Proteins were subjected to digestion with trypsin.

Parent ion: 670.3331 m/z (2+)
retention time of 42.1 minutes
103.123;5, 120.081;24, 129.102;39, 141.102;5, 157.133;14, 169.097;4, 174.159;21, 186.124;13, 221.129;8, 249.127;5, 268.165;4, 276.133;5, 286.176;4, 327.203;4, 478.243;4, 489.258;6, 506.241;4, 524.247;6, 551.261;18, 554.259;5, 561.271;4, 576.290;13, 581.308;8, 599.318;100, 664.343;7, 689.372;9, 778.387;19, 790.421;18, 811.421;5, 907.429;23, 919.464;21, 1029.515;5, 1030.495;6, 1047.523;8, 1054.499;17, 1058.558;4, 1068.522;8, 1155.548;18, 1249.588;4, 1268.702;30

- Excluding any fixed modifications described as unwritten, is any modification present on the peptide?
  No, nothing to report.

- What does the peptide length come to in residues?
  The peptide is 12 residues long.

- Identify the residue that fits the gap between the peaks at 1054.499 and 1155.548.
  Subtraction gives 101.049, which matches the residue mass of threonine (T) (101.048).

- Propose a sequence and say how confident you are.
  ALTFENISTMGR
Probability: 90%

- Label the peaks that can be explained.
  {"imm. F": 120.081, "a2": 157.133, "b3-H2O": 268.165, "b3": 286.176, "y5": 551.261, "y6": 664.343, "y7": 778.387, "y8": 907.429, "y9": 1054.499, "y10": 1155.548}

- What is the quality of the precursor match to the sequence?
  The theoretical m/z is 670.3374, which gives an error of -6.4 ppm.

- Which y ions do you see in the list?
  y5, y6, y7, y8, y9 and y10.

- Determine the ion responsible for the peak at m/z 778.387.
  Assignment for m/z 778.387: y7, i.e. the last 7 residues (NISTMGR), charge 1+.

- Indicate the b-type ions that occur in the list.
  b3.